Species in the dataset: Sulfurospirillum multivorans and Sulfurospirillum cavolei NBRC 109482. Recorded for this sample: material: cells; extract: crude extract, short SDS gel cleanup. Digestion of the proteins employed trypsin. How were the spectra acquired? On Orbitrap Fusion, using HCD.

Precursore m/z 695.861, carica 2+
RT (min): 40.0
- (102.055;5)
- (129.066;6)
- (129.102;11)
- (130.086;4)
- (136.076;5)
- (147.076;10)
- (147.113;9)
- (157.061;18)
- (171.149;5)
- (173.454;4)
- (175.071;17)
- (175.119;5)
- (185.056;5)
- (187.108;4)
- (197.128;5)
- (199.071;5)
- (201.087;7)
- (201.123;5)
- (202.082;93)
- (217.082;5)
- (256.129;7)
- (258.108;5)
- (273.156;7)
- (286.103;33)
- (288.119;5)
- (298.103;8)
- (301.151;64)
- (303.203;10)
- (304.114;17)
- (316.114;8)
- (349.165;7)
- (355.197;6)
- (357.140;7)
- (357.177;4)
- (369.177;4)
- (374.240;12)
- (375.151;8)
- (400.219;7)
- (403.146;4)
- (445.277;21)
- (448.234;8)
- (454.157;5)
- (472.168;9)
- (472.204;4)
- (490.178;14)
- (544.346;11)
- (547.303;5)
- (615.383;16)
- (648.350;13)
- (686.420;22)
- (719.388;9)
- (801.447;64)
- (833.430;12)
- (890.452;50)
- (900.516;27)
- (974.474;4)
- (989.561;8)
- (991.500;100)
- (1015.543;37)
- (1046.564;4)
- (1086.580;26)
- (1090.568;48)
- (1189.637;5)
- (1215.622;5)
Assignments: y1+ (175.119); b2-NH3+ (185.056); VT internal (201.123); b2+ (202.082); a3+ (273.156); b3+ (301.151); y3+ (349.165); b4+ (400.219); y4+ (448.234); y5+ (547.303); y6+ (648.350); y7+ (719.388); y8+ (833.430); y9+ (890.452); y10-NH3+ (974.474); y10+ (991.500); y11+ (1090.568); y12+ (1189.637)
Candidate: SNVVTGNATVVACR (confidence 0.99)
PTMs: none
Elemental formula: C56H99N19O20S
Theoretical neutral mass: 1389.7034 Da
Explained intensity: 46%
Organism: Sulfurospirillum multivorans
Precursor neutral mass: 1389.707 Da